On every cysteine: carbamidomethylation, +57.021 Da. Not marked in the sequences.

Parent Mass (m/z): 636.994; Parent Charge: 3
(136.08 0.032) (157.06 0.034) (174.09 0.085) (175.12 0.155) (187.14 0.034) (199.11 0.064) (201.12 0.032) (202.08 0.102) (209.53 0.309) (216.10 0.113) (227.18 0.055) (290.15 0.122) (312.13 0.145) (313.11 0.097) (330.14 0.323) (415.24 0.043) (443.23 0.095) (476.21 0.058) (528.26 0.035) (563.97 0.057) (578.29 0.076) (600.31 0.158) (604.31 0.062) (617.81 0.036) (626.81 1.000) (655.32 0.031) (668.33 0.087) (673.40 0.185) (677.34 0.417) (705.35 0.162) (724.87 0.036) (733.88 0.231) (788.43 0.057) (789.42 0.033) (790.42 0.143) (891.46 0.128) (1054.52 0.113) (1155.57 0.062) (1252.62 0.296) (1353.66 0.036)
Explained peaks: y1 at 175.12; y2 at 290.15; y4 at 476.21; y5 at 604.31; y6 at 705.35; y8 at 891.46; y9 at 1054.52; y10 at 1155.57; y10^2 at 578.29; y11 at 1252.62; y11^2 at 626.81; y12 at 1353.66; y12^2 at 677.34; y13^2 at 733.88; y14^2 at 790.42; b2 at 202.08; b3 at 330.14; b4 at 443.23; y11-H2O^2 at 617.81; y12-H2O^2 at 668.33; y13-H2O^2 at 724.87; b3-H2O at 312.13; b3-NH3 at 313.11; a2 at 174.09; internal TP at 199.11; internal VT at 201.12; internal SQ at 216.10; internal IL at 227.18; immonium Y at 136.08
Shortlist:
1. NSQILTPTYSVTKGEDR: very strong
Modifications: none
Calculated monoisotopic mass: 1907.9589 Da
Explained intensity: 82%
Backbone bonds with an ion: 13 of 16
Protein: Membrane protein insertase YidC (yidC, P74155)
Position in protein: 199-215
Protein's organism: Synechocystis sp.
Precursor neutral mass: 1907.960 Da
Order taken from the database: N1-S2, S10-V11, G14-E15

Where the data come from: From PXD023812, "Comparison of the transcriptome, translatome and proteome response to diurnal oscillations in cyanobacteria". The sample material stems from Synechocystis sp. PCC 6803 substr. GT-I. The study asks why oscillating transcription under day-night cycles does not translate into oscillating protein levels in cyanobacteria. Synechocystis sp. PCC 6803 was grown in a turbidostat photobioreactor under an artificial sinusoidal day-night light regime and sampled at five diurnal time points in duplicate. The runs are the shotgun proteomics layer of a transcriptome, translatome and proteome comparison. Experimental condition: strain: PCC 6803 substrain GT-I; material: cells; medium: BG-11; setting: turbidostat photobioreactor, artificial day-night light regime, 7% CO2. The protease here was trypsin. Instrument = Q Exactive HF; fragmentation = HCD.